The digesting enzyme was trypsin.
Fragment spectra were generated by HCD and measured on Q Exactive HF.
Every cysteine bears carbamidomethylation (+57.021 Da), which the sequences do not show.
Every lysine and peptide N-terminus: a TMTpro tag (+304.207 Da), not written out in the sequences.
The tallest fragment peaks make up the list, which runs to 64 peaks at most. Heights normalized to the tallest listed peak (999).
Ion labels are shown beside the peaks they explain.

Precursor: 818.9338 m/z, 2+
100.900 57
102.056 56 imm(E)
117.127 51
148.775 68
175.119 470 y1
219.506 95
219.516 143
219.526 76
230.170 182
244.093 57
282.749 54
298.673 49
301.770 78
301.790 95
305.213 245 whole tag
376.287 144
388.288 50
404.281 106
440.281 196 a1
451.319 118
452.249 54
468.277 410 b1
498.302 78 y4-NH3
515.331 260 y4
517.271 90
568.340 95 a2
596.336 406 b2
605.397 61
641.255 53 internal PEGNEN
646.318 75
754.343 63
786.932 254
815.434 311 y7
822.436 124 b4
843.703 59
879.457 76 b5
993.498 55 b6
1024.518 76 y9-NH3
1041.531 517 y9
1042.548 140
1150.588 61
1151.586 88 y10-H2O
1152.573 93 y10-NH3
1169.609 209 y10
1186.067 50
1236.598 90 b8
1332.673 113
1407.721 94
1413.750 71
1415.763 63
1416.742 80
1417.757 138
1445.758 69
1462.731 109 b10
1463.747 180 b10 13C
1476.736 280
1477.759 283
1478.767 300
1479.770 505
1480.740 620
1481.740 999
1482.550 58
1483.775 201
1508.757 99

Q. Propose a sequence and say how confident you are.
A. YQPEGNENIIR, probability 0.99

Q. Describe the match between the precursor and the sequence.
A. Calculated m/z 818.9343 implies an error of -0.7 ppm.

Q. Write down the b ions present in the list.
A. b1, b2, b4, b5, b6, b8 and b10.

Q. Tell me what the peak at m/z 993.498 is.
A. m/z 993.498 represents b6, namely the first 6 residues (YQPEGN), charge 1+.

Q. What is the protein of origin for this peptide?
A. Probable inactive receptor kinase At3g02880 (At3g02880, Q9M8T0), residues 576 to 586; the same sequence is also encoded elsewhere (other genes: 1).